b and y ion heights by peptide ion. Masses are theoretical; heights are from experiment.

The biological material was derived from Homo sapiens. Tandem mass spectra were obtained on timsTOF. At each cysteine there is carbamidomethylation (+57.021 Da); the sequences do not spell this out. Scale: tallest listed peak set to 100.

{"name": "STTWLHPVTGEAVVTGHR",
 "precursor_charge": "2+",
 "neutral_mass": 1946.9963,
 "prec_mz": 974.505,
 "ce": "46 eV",
 "mz": [589.298,726.357,868.464,1023.526,1222.654],
 "I": [100,28,26,49,7],
 "ann": ["b5","b6","y8","b9","y12"]}

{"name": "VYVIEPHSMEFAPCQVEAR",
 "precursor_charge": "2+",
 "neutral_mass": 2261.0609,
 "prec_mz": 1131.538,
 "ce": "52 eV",
 "mz": [263.139,362.207,475.292,602.326,604.334,701.387,838.446,859.409,925.478,930.446,1056.518,1077.515,1206.557,1337.598,1424.630,1660.750],
 "I": [81,100,61,54,66,48,57,86,66,66,10,35,26,11,35,29],
 "ann": ["b2","b3","b4","y5","b5","b6","b7","y7","b8","y8","b9","y9","y10","y11","y12","b14"]}

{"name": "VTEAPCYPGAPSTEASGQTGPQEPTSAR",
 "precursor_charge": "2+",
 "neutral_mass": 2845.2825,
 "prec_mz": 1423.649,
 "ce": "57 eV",
 "mz": [531.289,821.350,885.442,942.464,975.424,1046.461,1230.546,1315.624],
 "I": [84,100,34,21,69,39,30,23],
 "ann": ["y5","b7","y8","y9","b9","b10","b12","y13"]}

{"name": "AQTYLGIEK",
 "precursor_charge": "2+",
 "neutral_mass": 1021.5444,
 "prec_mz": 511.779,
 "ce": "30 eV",
 "mz": [446.261,559.345,634.320,722.408,823.456],
 "I": [66,100,91,61,82],
 "ann": ["y4","y5","b6","y6","y7"]}

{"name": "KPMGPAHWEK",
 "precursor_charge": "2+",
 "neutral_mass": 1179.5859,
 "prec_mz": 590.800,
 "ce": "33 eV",
 "mz": [582.307,599.294,719.366,767.383,824.405,955.445,1052.498],
 "I": [22,32,38,100,59,44,26],
 "ann": ["b6","y4","b7","y6","y7","y8","y9"]}

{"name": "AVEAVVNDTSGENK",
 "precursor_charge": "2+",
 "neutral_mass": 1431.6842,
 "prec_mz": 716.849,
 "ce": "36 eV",
 "mz": [261.156,300.155,371.193,447.220,470.261,534.252,635.299,750.326,864.369,899.447,963.438,1043.500,1062.506,1133.543],
 "I": [72,44,58,50,56,56,33,72,100,33,59,51,34,43],
 "ann": ["y2","b3","b4","y4","b5","y5","y6","y7","y8","b9","y9","b11","y10","y11"]}

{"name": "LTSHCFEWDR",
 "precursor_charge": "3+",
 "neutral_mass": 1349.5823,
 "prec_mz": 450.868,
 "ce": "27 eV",
 "mz": [290.146,476.225,525.217,568.733,588.743,599.261,605.268,619.256,746.329,752.336,912.367,1049.426],
 "I": [82,53,63,100,88,40,54,47,43,51,57,41],
 "ann": ["y2","y3","y7++","y8++","b9++","b5","y4","y9++","b6","y5","y6","y7"]}

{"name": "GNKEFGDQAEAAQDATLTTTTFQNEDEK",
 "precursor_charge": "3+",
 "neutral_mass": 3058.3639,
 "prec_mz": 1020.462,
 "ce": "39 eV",
 "mz": [276.155,576.278,609.773,634.268,731.316,762.326,909.395,924.424,1010.443,1111.490,1212.538,1213.559],
 "I": [65,52,71,77,100,45,60,31,51,66,49,56],
 "ann": ["y2","b5","b12++","y5","b14++","y6","y7","b18++","y8","y9","y10","b23++"]}

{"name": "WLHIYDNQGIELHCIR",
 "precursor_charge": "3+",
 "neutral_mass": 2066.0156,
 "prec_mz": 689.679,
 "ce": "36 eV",
 "mz": [293.150,437.230,448.234,470.755,499.266,535.756,550.314,563.295,564.267,585.293,677.830,698.377,713.377,759.362,815.904,827.419,828.404,884.433,940.503,942.447,997.525,1070.505,1127.527,1239.626,1240.611,1354.653],
 "I": [67,100,48,81,63,78,73,39,98,9,56,41,26,72,55,90,56,58,40,33,95,59,25,24,54,88],
 "ann": ["y4++","b3","y3","y7++","y8++","b8++","b4","y9++","b9++","y4","y11++","y5","b5","y12++","y13++","y6","b6","y14++","y7","b7","y8","b8","b9","y10","b10","y11"]}

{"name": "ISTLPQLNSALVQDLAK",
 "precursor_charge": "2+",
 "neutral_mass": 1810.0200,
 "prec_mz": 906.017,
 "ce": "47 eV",
 "mz": [302.171,331.234,415.255,446.261,574.320,640.366,673.388,753.451,786.472,857.509,867.493,944.541,954.525,1025.563,1058.584,1171.668,1299.727,1396.779,1509.864],
 "I": [99,25,39,27,66,52,83,29,44,5,38,86,34,25,100,34,23,41,5],
 "ann": ["b3","y3","b4","y4","y5","b6","y6","b7","y7","y8","b8","y9","b9","b10","y10","y11","y12","y13","y14"]}